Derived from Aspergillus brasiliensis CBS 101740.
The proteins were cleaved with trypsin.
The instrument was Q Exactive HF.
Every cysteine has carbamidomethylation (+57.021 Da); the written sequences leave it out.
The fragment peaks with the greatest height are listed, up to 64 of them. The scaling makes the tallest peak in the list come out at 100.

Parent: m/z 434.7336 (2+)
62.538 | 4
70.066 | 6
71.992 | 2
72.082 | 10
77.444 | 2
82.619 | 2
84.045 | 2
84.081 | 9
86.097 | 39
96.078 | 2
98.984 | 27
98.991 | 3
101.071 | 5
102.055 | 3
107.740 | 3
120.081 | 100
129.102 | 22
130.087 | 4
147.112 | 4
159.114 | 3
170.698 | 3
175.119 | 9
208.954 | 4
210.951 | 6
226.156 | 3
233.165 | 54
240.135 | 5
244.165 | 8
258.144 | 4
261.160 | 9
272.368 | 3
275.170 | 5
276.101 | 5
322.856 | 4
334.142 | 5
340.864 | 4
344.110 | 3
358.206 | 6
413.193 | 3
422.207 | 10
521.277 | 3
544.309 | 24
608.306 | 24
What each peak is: y1 at 147.112 | y2 at 275.170 | y3 at 422.207 | y4 at 521.277 | y5 at 608.306 | b2 at 261.160 | y1-H2O at 129.102 | y1-NH3 at 130.087 | y2-NH3 at 258.144 | y3-CH4SO at 358.206 | y5-CH4SO at 544.309 | a2 at 233.165 | internal M[Oxidation]Q at 276.101 | internal SVM[Oxidation] at 334.142 | Imm-V at 72.082 | Imm-Q-NH3 at 84.045 | Imm-K-NH3 at 84.081 | Imm-L/I at 86.097 | Imm-Q at 101.071 | Imm-F at 120.081
First choice: FLSVM[Oxidation]QK
Confidence: high
Runners-up: none
PTMs: oxidation on M5
Chemical formula: C39H65N9O11S
Calculated monoisotopic mass: 867.4524 Da
Precursor mass error: +0.3 ppm
Explained intensity: 76%
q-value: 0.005
Organism: Aspergillus brasiliensis